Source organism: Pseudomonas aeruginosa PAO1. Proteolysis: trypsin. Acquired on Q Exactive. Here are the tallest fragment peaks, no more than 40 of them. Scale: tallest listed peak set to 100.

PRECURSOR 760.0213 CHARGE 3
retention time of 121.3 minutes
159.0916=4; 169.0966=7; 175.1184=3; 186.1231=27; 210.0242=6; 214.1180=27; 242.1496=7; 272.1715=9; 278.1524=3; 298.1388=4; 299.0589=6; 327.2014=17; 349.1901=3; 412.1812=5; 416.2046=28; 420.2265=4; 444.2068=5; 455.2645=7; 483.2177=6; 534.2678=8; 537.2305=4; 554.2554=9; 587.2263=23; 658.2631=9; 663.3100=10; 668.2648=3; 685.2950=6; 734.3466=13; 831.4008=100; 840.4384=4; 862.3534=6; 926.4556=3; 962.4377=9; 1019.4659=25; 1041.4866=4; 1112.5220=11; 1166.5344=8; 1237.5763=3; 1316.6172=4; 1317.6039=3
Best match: NVLQPMGWDAFGMPAENAAMK (0.99)
Monoisotopic mass: 2277.0381 Da
Cleavages seen: 15 of 20
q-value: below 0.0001
From protein: Leucine--tRNA ligase (leuS, Q9HX33)
Neutral mass: 2277.042 Da
Assigned peaks: 159.0916 imm. W, 169.0966 internal PA, 186.1231 a2, 214.1180 b2, 242.1496 internal LQ, 278.1524 y2, 298.1388 internal PAE, 327.2014 b3, 349.1901 y3, 412.1812 internal PAEN, 416.2046 y8++, 420.2265 y4, 455.2645 b4, 483.2177 internal PAENA, 534.2678 y5, 554.2554 internal PAENAA, 587.2263 internal PMGWD, 658.2631 internal PMGWDA, 663.3100 y6, 734.3466 y7, 831.4008 y8, 926.4556 b8, 962.4377 y9, 1019.4659 y10, 1041.4866 b9, 1112.5220 b10, 1166.5344 y11, 1237.5763 y12, 1316.6172 b12